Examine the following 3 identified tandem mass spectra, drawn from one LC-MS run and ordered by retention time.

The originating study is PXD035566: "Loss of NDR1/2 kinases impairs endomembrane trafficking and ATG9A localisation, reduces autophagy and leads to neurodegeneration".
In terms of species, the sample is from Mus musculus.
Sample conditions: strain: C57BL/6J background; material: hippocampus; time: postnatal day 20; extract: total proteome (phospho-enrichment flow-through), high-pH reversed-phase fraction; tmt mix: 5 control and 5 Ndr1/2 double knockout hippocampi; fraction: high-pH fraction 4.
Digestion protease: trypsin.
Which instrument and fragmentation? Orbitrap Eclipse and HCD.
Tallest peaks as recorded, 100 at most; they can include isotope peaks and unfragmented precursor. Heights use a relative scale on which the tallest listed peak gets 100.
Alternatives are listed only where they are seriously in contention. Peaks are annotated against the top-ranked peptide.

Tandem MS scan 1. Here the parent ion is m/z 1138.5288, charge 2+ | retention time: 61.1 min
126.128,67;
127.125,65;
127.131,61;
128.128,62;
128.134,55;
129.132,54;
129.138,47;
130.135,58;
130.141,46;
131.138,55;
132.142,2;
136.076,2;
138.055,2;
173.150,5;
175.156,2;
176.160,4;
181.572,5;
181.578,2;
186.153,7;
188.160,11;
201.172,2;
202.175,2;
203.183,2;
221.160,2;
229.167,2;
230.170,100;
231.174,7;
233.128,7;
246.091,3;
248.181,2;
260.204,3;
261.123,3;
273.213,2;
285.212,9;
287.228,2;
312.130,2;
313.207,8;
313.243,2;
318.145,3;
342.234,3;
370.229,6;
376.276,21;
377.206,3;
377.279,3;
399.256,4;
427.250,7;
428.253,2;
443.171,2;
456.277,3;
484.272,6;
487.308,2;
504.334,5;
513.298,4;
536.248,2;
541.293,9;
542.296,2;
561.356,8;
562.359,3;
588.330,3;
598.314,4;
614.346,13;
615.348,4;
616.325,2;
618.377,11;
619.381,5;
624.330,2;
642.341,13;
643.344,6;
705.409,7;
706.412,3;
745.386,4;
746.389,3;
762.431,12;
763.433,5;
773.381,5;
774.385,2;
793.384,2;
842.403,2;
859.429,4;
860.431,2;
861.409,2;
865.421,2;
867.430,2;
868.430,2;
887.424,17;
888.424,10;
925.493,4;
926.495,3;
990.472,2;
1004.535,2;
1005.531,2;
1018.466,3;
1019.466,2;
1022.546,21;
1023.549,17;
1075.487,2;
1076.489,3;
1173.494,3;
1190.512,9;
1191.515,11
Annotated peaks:
376.276: y1
504.334: y2
561.356: y3
618.377: y4
705.409: y5
762.431: y6
925.493: y7
1022.546: y8
377.206: b1
487.308: y2-NH3
1004.535: y8-H2O
370.229: b2-CH4SO
427.250: b3-CH4SO
484.272: b4-CH4SO
541.293: b5-CH4SO
642.341: b6-CH4SO
773.381: b7-CH4SO
887.424: b8-CH4SO
1018.466: b9-CH4SO
1075.487: b10-CH4SO
1190.512: b11-CH4SO
318.145: internal-PYG
136.076: imm Y
230.170: tag ion
126.128: reporter ion
127.125: reporter ion
127.131: reporter ion
128.128: reporter ion
128.134: reporter ion
129.132: reporter ion
129.138: reporter ion
130.135: reporter ion
130.141: reporter ion
131.138: reporter ion
132.142: reporter ion+i
231.174: tag ion+i
377.279: y1+i
428.253: b3-CH4SO+i
542.296: b5-CH4SO+i
562.359: y3+i
619.381: y4+i
643.344: b6-CH4SO+i
706.412: y5+i
763.433: y6+i
774.385: b7-CH4SO+i
888.424: b8-CH4SO+i
926.495: y7+i
1005.531: y8-H2O+i
1019.466: b9-CH4SO+i
1023.549: y8+i
1191.515: b11-CH4SO+i
Assignment: [+229.1629]-M[+15.9949]GGGGTMNMGDPYGSGGQK[+229.1629] (probable, 90%); alternatively [+229.1629]-MGGGGTM[+15.9949]NMGDPYGSGGQK[+229.1629] (unlikely, 10%)
Mods: a TMT 6/10/11-plex tag on the N-terminus, oxidation on M1 and a TMT 6/10/11-plex tag on K19; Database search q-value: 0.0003; Protein match: Splicing factor, proline- and glutamine-rich (Sfpq, Q8VIJ6); Residues: 604-622

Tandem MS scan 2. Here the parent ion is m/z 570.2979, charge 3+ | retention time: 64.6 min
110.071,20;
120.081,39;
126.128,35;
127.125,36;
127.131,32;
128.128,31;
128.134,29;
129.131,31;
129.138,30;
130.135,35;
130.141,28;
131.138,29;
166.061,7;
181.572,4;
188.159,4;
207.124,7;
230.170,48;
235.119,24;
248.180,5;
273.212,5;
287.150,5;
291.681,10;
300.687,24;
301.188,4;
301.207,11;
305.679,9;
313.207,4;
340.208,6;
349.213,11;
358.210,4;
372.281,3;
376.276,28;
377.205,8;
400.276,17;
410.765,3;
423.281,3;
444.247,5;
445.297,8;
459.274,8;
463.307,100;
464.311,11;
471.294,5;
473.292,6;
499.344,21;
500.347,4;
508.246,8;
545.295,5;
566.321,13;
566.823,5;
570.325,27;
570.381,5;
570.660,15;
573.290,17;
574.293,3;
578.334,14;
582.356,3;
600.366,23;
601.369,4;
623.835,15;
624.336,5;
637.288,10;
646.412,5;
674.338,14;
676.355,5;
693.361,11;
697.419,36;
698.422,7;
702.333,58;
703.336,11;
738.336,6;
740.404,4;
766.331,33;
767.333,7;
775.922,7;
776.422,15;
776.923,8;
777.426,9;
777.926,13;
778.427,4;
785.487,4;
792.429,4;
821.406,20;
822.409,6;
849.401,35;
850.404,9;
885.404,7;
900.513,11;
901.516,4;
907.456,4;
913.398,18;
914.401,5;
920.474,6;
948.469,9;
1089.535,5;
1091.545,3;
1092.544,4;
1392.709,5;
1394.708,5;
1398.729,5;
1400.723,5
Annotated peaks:
376.276: y1
463.307: y2
600.366: y3
300.687: y3^2
697.419: y4
349.213: y4^2
377.205: b1
508.246: b2
637.288: b3
766.331: b4
913.398: b5
445.297: y2-H2O
582.356: y3-H2O
291.681: y3-H2O^2
340.208: y4-H2O^2
444.247: b2-CH4SO
573.290: b3-CH4SO
702.333: b4-CH4SO
849.401: b5-CH4SO
948.469: b6-CH4SO
738.336: a4
885.404: a5
110.071: imm H
120.081: imm F
230.170: tag ion
126.128: reporter ion
127.125: reporter ion
127.131: reporter ion
128.128: reporter ion
128.134: reporter ion
129.131: reporter ion
129.138: reporter ion
130.135: reporter ion
130.141: reporter ion
131.138: reporter ion
301.188: y3^2+i
464.311: y2+i
574.293: b3-CH4SO+i
601.369: y3+i
698.422: y4+i
703.336: b4-CH4SO+i
767.333: b4+i
850.404: b5-CH4SO+i
914.401: b5+i
Assignment: [+229.1629]-M[+15.9949]MEEFVPHSK[+229.1629] (probable, 95%)
Mods: a TMT 6/10/11-plex tag on the N-terminus, oxidation on M1 and a TMT 6/10/11-plex tag on K10; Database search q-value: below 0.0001; Protein match: Nck-associated protein 1 (Nckap1, P28660); Residues: 192-201
Looks chimeric with: [+229.1629]-AVVFRDVDDSK[+229.1629] (3+), giving b2 400.276, b3 499.344, y3 578.334, b4 646.412, y4 693.361, y5 792.429, y6 907.456

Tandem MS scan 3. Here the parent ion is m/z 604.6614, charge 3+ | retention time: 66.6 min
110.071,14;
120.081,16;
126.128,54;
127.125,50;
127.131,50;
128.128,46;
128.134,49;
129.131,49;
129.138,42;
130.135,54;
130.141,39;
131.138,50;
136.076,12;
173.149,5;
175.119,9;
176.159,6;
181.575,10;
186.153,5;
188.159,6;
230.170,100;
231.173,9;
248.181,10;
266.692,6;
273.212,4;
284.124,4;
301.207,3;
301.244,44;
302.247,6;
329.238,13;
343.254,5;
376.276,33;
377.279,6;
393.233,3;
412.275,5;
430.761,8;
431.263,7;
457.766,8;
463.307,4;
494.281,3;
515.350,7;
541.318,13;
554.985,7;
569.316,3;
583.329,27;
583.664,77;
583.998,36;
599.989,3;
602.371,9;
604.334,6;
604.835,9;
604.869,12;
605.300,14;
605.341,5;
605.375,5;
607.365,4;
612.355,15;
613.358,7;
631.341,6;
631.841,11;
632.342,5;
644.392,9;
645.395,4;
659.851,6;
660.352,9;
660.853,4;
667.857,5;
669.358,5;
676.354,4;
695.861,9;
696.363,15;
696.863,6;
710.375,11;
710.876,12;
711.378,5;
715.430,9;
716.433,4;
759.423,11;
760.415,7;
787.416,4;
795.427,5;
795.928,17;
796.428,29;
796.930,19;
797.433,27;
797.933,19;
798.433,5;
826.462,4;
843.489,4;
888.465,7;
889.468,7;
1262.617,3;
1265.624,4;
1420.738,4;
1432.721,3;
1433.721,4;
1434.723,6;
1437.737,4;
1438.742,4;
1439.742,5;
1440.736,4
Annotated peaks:
376.276: y1
266.692: y2^2
430.761: y5^2
329.238: b1
676.354: b4
515.350: y2-NH3
644.392: y3-NH3
715.430: y4-NH3
843.489: y5-NH3
659.851: y9-H2O^2
412.275: b2-CH4SO
541.318: b3-CH4SO
612.355: b4-CH4SO
759.423: b5-CH4SO
888.465: b6-CH4SO
301.244: a1
583.329: p-CH4SO^3
120.081: imm F
230.170: tag ion
126.128: reporter ion
127.125: reporter ion
127.131: reporter ion
128.128: reporter ion
128.134: reporter ion
129.131: reporter ion
129.138: reporter ion
130.135: reporter ion
130.141: reporter ion
131.138: reporter ion
231.173: tag ion+i
302.247: a1+i
377.279: y1+i
431.263: y5^2+i
613.358: b4-CH4SO+i
645.395: y3-NH3+i
660.352: y9-H2O^2+i
660.853: y9-H2O^2+2i
716.433: y4-NH3+i
889.468: b6-CH4SO+i
Assignment: [+229.1629]-VM[+15.9949]EAFEQAERK[+229.1629] (confident, 99%)
Mods: a TMT 6/10/11-plex tag on the N-terminus, oxidation on M2 and a TMT 6/10/11-plex tag on K11; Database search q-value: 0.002; Protein match: 2-oxoisovalerate dehydrogenase subunit alpha, mitochondrial (Bckdha, P50136); Residues: 387-397